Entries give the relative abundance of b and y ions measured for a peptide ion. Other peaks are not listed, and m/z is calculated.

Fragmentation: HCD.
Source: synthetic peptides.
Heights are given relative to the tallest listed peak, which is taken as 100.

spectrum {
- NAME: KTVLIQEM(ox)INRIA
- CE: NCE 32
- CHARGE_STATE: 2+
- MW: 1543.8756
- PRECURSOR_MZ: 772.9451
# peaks
[203.139] 4 [y2]
[230.150] 40 [b2]
[329.218] 27 [b3]
[359.240] 18 [y3]
[442.302] 47 [b4]
[473.283] 25 [y4]
[555.386] 52 [b5]
[586.367] 19 [y5]
[671.879] 38 [b11++]
[683.445] 6 [b6]
[728.421] 15 [b12++]
[733.403] 23 [y6]
[812.488] 9 [b7]
[862.445] 39 [y7]
[959.523] 4 [b8]
[990.504] 100 [y8]
[1103.588] 76 [y9]
[1216.672] 51 [y10]
[1315.740] 27 [y11]
[1416.788] 20 [y12]
}

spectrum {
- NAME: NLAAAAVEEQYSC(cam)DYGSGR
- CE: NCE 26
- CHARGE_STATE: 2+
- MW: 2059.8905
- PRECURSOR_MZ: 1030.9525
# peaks
[175.119] 6 [y1]
[228.134] 52 [b2]
[232.140] 17 [y2]
[299.171] 62 [b3]
[319.172] 15 [y3]
[370.208] 58 [b4]
[376.194] 57 [y4]
[441.246] 55 [b5]
[512.283] 86 [b6]
[539.257] 29 [y5]
[611.351] 61 [b7]
[654.284] 22 [y6]
[740.394] 27 [b8]
[775.315] 3 [y13++]
[810.833] 1 [y14++]
[814.315] 35 [y7]
[846.352] 4 [y15++]
[869.436] 22 [b9]
[881.870] 11 [y16++]
[901.347] 91 [y8]
[917.389] 13 [y17++]
[973.931] 1 [y18++]
[997.495] 20 [b10]
[1064.410] 76 [y9]
[1160.558] 25 [b11]
[1192.469] 49 [y10]
[1247.590] 8 [b12]
[1321.511] 60 [y11]
[1407.621] 1 [b13]
[1450.554] 100 [y12]
[1522.648] 4 [b14]
[1549.622] 47 [y13]
[1620.659] 32 [y14]
[1685.711] 2 [b15]
[1691.697] 17 [y15]
[1762.734] 8 [y16]
[1833.771] 2 [y17]
}

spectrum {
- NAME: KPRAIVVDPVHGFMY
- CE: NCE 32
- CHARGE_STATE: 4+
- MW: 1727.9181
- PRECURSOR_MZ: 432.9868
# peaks
[182.081] 100 [y1]
[283.692] 5 [b5++]
[313.122] 1 [y2]
[333.227] 19 [b6++]
[382.256] 1 [b3]
[382.761] 13 [b7++]
[404.912] 31 [b11+++]
[423.919] 89 [b12+++]
[440.274] 28 [b8++]
[472.942] 15 [b13+++]
[488.801] 13 [b9++]
[538.335] 15 [b10++]
[566.377] 7 [b5]
[606.864] 10 [b11++]
[635.375] 39 [b12++]
[665.446] 11 [b6]
[708.909] 14 [b13++]
[764.514] 2 [b7]
[879.541] 12 [b8]
[976.594] 1 [b9]
[1075.662] 5 [b10]
}

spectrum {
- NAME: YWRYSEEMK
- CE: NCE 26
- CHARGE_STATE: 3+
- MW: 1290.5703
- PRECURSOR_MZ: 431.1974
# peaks
[147.113] 18 [y1]
[278.153] 15 [y2]
[407.196] 2 [y3]
[471.721] 28 [y7++]
[506.251] 2 [b3]
[536.238] 4 [y4]
[564.761] 100 [y8++]
[623.271] 2 [y5]
[786.334] 2 [y6]
[885.389] 2 [b6]
[1014.432] 5 [b7]
}

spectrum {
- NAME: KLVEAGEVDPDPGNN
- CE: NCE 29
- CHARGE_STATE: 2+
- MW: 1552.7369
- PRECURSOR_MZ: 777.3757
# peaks
[133.061] 4 [y1]
[242.186] 1 [b2]
[247.104] 10 [y2]
[304.125] 4 [y3]
[341.255] 6 [b3]
[401.178] 100 [y4]
[470.297] 7 [b4]
[516.205] 3 [y5]
[541.334] 9 [b5]
[577.290] 1 [b11++]
[598.356] 3 [b6]
[613.258] 17 [y6]
[625.817] 1 [b12++]
[654.328] 1 [b13++]
[727.398] 13 [b7]
[728.285] 8 [y7]
[826.467] 24 [b8]
[941.494] 44 [b9]
[1013.417] 1 [y10]
[1038.547] 1 [b10]
[1084.454] 1 [y11]
[1153.573] 55 [b11]
[1213.497] 1 [y12]
[1250.626] 1 [b12]
[1307.648] 3 [b13]
}

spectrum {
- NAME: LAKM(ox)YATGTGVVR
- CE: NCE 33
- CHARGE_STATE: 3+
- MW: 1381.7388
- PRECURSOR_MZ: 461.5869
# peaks
[175.119] 52 [y1]
[185.128] 27 [b2]
[266.166] 12 [y5++]
[274.187] 24 [y2]
[312.165] 6 [b5++]
[347.683] 4 [b6++]
[373.256] 16 [y3]
[430.277] 100 [y4]
[531.325] 46 [y5]
[555.287] 27 [b11++]
[588.346] 97 [y6]
[599.816] 16 [y11++]
[623.322] 17 [b5]
[635.335] 16 [y12++]
[689.394] 77 [y7]
[694.359] 13 [b6]
[923.495] 9 [y9]
}

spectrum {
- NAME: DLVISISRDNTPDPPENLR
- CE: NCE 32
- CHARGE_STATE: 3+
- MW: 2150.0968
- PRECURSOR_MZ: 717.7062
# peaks
[175.119] 5 [y1]
[229.118] 33 [b2]
[328.187] 20 [b3]
[363.201] 19 [y6++]
[402.246] 1 [y3]
[441.271] 1 [b4]
[469.241] 4 [y8++]
[528.303] 1 [b5]
[607.822] 1 [b11++]
[628.341] 6 [y5]
[712.350] 2 [y12++]
[725.394] 100 [y6]
[755.866] 2 [y13++]
[812.408] 4 [y14++]
[855.924] 14 [y15++]
[912.466] 13 [y16++]
[932.458] 2 [b17++]
[937.474] 7 [y8]
[962.000] 3 [y17++]
[1038.521] 2 [y9]
[1214.638] 4 [b11]
}